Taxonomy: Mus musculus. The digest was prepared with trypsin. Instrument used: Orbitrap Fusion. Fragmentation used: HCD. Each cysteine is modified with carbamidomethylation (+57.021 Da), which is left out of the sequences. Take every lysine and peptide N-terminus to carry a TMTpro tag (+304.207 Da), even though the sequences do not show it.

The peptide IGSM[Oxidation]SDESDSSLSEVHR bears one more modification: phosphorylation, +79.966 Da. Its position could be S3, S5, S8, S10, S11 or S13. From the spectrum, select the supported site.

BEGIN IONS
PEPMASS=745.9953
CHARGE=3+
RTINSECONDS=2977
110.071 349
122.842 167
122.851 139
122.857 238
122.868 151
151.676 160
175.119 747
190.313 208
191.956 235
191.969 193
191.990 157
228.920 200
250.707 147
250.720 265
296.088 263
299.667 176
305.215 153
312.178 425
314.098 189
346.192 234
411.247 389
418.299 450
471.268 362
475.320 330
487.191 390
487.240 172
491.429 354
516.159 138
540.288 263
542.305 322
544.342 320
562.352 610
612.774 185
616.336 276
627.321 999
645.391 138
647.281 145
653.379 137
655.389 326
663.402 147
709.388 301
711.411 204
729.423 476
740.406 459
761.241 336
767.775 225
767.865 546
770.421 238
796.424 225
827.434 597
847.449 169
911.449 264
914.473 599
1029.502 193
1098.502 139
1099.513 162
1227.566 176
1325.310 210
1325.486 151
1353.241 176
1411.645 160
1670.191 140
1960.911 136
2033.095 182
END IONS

Ion(s) y8 at 914.473 and y9 at 1029.502: match for S8, no match for S10. Compatible with b5 at 796.424 and b6 at 911.449: S8. Not compatible: S5. Agreement with y7 at 827.434, y8 at 914.473 and y9 at 1029.502 is found for S8 but not for S11. S8 carries the modification: IGSM[Oxidation]SDES[Phospho]DSSLSEVHR.

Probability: 99%
Assigned peaks: 110.071 is imm. H | 175.119 is y1 | 305.215 is intact tag | 312.178 is y2 | 411.247 is y3 | 418.299 is b1 | 475.320 is b2 | 540.288 is y4 | 544.342 is b3-H2O | 562.352 is b3 | 627.321 is y5 | 645.391 is b4-CH4SO | 709.388 is b4 | 740.406 is y6 | 796.424 is b5 | 827.434 is y7 | 847.449 is b6-CH4SO | 911.449 is b6 | 914.473 is y8 | 1029.502 is y9 | 1227.566 is y11-H3PO4